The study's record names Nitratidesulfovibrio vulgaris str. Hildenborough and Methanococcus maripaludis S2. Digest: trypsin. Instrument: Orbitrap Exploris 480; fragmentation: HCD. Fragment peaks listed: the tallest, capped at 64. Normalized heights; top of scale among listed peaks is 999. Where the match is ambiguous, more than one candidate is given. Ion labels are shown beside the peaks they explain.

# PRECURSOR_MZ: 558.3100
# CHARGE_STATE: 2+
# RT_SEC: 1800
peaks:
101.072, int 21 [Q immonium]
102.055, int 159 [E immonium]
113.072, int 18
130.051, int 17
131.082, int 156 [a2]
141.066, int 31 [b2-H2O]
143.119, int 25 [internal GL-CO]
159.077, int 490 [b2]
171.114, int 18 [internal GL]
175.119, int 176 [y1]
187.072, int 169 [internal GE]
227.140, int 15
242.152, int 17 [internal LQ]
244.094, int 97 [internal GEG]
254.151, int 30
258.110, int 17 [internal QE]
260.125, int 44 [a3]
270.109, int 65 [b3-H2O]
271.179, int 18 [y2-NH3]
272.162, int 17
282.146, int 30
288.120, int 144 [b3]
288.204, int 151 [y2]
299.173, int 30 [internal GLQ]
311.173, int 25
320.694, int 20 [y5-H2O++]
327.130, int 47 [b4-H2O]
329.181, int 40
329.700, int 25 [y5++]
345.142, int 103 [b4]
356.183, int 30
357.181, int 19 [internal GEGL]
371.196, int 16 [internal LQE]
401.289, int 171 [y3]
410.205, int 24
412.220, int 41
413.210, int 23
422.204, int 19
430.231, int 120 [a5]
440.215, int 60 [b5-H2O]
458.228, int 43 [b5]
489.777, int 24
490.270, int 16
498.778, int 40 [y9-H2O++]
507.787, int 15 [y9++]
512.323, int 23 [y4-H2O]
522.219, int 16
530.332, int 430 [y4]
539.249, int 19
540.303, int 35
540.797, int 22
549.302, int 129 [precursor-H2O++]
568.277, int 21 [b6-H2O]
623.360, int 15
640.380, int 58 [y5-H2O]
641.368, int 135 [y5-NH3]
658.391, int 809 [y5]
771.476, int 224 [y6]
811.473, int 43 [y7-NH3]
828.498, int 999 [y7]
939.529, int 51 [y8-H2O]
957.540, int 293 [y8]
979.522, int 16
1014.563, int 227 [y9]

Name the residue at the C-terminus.
Arginine, R.

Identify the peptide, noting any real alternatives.
TGEGLQELLR
How sure: 99%

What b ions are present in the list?
b2, b3, b4 and b5.

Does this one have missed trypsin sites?
No.

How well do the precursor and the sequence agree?
Theoretical m/z = 558.3064, thus error = +6.5 ppm.

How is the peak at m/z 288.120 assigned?
You are looking at b3 at m/z 288.120, which corresponds to the first 3 residues (TGE), charge 1+.